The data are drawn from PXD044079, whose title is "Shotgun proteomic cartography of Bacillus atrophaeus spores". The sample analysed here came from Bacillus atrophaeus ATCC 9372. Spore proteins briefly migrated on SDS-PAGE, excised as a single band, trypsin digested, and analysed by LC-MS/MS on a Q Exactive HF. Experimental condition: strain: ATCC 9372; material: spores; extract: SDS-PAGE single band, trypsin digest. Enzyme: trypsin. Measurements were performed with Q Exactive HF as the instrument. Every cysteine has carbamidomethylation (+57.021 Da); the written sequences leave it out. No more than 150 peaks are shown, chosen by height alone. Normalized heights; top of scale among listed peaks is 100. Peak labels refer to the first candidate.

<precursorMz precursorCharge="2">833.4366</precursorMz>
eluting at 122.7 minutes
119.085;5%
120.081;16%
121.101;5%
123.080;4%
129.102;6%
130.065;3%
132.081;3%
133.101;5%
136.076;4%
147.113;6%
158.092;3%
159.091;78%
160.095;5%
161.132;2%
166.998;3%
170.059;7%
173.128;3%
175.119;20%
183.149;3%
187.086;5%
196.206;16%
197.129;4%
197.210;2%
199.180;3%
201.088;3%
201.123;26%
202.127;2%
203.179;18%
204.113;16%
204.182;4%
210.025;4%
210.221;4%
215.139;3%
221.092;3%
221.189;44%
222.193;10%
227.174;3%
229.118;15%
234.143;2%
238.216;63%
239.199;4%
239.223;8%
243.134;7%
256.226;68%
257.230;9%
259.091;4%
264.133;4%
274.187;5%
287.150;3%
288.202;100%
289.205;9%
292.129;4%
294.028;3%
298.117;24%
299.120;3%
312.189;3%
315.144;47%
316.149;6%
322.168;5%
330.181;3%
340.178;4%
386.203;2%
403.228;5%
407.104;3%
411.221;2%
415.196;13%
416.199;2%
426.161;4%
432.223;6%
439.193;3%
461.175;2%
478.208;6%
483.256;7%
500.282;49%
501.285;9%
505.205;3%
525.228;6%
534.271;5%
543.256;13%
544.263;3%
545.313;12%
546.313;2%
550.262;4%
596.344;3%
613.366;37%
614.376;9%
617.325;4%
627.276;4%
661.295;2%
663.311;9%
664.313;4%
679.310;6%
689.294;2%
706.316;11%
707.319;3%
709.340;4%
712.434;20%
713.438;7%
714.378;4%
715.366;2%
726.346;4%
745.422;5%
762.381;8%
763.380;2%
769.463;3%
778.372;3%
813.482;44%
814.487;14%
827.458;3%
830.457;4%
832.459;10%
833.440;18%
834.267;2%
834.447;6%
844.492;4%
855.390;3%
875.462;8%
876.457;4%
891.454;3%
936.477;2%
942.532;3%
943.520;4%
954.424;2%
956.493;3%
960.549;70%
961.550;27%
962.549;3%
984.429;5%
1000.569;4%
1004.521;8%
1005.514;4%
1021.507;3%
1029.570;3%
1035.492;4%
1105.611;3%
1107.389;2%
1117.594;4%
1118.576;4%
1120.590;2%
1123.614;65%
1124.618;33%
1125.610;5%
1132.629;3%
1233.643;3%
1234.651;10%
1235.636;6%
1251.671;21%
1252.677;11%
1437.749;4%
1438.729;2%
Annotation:
120.081 → imm F
136.076 → imm Y
158.092 → y1-NH3
159.091 → imm W
160.095 → imm W 13C
175.119 → y1
201.123 → a2
202.127 → a2 13C
229.118 → b2
264.133 → int. QY-CO
287.150 → int. WQ-CO
288.202 → y2
289.205 → y2 13C
292.129 → int. QY
315.144 → int. WQ
316.149 → int. WQ 13C
386.203 → y3-NH3
403.228 → y3
415.196 → b3
416.199 → b3 13C
439.193 → int. QYF
478.208 → int. WQY
483.256 → y4-NH3
500.282 → y4
501.285 → y4 13C
543.256 → b4
544.263 → b4 13C
596.344 → y5-NH3
613.366 → y5
689.294 → b5-NH3
706.316 → b5
707.319 → b5 13C
712.434 → y6
713.438 → y6 13C
813.482 → y7
814.487 → y7 13C
942.532 → y8-H2O
943.520 → y8-NH3
960.549 → y8
961.550 → y8 13C
962.549 → y8 13C2
1035.492 → b8-H2O
1105.611 → y9-H2O
1123.614 → y9
1124.618 → y9 13C
1234.651 → y10-NH3
1251.671 → y10
1252.677 → y10 13C
1437.749 → y11
Match: DIWQYFTVLPDIR (prob. 99%)
Modifications: none
Molecular formula: C80H116N18O21
Share of listed intensity explained: 56%
Bonds covered: 11 of 12
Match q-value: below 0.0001
Protein match: GMP synthase [glutamine-hydrolyzing] (guaA, A0ABN3Z535)
Position in protein: 431-443
Organism: Bacillus atrophaeus
Measured neutral mass: 1664.859 Da
Residues whose order the peaks leave open: D1-I2